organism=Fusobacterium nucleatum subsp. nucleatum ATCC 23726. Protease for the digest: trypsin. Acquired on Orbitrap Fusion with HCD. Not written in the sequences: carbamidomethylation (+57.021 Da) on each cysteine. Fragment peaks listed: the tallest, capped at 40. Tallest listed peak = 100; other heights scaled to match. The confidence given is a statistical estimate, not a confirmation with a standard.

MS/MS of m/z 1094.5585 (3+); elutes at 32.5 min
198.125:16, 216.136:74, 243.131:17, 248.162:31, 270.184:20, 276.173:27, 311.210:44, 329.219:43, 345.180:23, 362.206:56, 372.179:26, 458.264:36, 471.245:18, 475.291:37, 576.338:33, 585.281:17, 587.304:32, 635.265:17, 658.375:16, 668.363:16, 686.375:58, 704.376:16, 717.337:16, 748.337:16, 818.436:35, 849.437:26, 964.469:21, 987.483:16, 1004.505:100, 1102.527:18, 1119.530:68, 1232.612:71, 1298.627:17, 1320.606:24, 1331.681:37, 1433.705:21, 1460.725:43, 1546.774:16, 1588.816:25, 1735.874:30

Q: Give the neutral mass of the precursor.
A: The value is 3280.654 Da, the product of (m/z − 1.00728) and 3.

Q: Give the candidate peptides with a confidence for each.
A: SKLEEVYDNQNIIFKEVLDGENQTLNTK
Confidence in the match: 99%
Next best: none close

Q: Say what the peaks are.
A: {"198.125": "b2-H2O", "216.136": "b2", "248.162": "y2", "276.173": "int(FK)", "311.210": "b3-H2O", "329.219": "b3", "345.180": "y3-NH3", "362.206": "y3", "372.179": "int(LEE)", "458.264": "b4", "471.245": "int(LEEV)", "475.291": "y4", "576.338": "y5", "587.304": "b5", "658.375": "a6", "668.363": "b6-H2O", "686.375": "b6", "818.436": "y7", "849.437": "b7", "964.469": "b8", "987.483": "y9-NH3", "1004.505": "y9", "1119.530": "y10", "1232.612": "y11", "1320.606": "b11", "1331.681": "y12", "1433.705": "b12", "1460.725": "y13", "1546.774": "b13", "1588.816": "y14", "1735.874": "y15"}

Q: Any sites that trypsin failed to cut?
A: Missed after K2 and K15; count 2.

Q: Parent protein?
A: MORN repeat protein (HMPREF0397_0213, D5RAH8), residues 209 to 236.

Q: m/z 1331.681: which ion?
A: The peak at m/z 1331.681 belongs to y12, i.e. the last 12 residues (VLDGENQTLNTK), charge 1+.

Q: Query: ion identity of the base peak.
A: Peak at m/z 1004.505, assigned y9: the last 9 residues (GENQTLNTK), charge 1+.